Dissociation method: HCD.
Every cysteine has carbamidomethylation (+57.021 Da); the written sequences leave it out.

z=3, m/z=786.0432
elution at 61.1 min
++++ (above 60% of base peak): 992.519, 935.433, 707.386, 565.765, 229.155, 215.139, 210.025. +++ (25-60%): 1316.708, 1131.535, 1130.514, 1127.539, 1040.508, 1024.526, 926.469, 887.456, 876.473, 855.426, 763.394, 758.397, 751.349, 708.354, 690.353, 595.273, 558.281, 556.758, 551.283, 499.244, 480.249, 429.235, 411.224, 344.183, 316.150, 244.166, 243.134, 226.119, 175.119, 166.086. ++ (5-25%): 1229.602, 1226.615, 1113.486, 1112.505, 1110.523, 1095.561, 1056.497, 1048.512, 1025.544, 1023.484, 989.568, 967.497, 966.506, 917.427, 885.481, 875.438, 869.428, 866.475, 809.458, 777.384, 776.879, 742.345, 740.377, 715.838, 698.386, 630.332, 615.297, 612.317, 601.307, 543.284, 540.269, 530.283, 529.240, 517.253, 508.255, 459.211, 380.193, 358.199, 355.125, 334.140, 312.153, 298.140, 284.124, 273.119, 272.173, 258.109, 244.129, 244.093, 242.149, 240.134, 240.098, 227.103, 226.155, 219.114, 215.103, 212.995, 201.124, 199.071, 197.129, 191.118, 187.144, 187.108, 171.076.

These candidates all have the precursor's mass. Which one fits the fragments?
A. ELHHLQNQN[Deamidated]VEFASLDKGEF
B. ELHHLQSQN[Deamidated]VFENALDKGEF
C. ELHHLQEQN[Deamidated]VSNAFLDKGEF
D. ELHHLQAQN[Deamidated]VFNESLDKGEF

Answer: C

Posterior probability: 0.85
Next best: ELHHLQEQ[Deamidated]NVSNAFLDKGEF, 0.15
Fragment ions, assuming the first: 565.765 is b9++; 215.139 is a2+; 1127.539 is y10+; 855.426 is y7+; 708.354 is y6+; 556.758 is b9-H2O++; 595.273 is y5+; 1130.514 is b9+; 751.349 is b13++; 499.244 is b4-H2O+; 480.249 is y4+; 926.469 is y8+; 166.086 is y1+; 690.353 is y6-H2O+; 758.397 is b6+; 243.134 is b2+; 1040.508 is y9+; 298.140 is y5++; 1048.512 is y18-H2O++; 1229.602 is b10+; 615.297 is b10++; 630.332 is b5+; 1112.505 is b9-H2O+; 740.377 is b6-H2O+; 1023.484 is y9-NH3+; 380.193 is b3+; 273.119 is internal SNA; 517.253 is b4+; 334.140 is y3-H2O+; 869.428 is b7-H2O+; 742.345 is b13-H2O++; 612.317 is b5-H2O+; 715.838 is b12++; 1110.523 is y10-NH3+; 1226.615 is y11+; 508.255 is b8++; 1113.486 is b9-NH3+